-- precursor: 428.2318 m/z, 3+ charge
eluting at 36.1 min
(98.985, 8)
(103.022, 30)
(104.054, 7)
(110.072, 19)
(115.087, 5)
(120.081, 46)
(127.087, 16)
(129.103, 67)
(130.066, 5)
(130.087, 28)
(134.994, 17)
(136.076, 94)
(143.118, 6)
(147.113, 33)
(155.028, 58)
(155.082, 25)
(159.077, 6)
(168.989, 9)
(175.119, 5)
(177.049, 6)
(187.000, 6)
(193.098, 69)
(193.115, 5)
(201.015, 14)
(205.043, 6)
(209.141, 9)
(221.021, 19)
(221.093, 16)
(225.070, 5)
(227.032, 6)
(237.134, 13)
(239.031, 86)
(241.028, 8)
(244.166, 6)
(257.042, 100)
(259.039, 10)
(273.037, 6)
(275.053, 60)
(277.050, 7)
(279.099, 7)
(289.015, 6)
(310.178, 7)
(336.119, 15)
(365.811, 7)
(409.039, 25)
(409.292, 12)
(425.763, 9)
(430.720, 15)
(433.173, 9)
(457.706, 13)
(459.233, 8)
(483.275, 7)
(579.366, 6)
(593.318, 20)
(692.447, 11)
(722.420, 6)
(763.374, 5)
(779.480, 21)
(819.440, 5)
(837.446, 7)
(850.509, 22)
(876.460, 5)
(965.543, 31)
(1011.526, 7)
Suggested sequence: PGYDASLRLYK
Confidence: 99%
Elemental formula: C59H91N15O17 | Theoretical neutral mass: 1281.6717 Da | Error: +1.4 ppm | Share of listed intensity explained: 35% | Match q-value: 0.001 | Order not fixed by the main ion series: none
Peak annotations: a2 = 127.087 | y1-18 = 129.103 | y1-17 = 130.087 | immonium Y = 136.076 | y1 = 147.113 | b2 = 155.082 | y2 = 310.178 | internal-GYD = 336.119 | y7^2+ = 425.763 | b8^2+ = 430.720 | b4 = 433.173 | y8^2+ = 483.275 | y4 = 579.366 | y10^2+ = 593.318 | y5 = 692.447 | y6 = 779.480 | y7 = 850.509 | y8 = 965.543

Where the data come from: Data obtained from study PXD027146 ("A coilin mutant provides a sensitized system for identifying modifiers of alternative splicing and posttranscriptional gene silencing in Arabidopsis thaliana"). organism=Arabidopsis thaliana. Recorded for this sample: strain: Col-0; material: seedlings; time: 2 weeks old. The enzyme used for digestion was trypsin. Instrument: Q Exactive (fragmentation by HCD).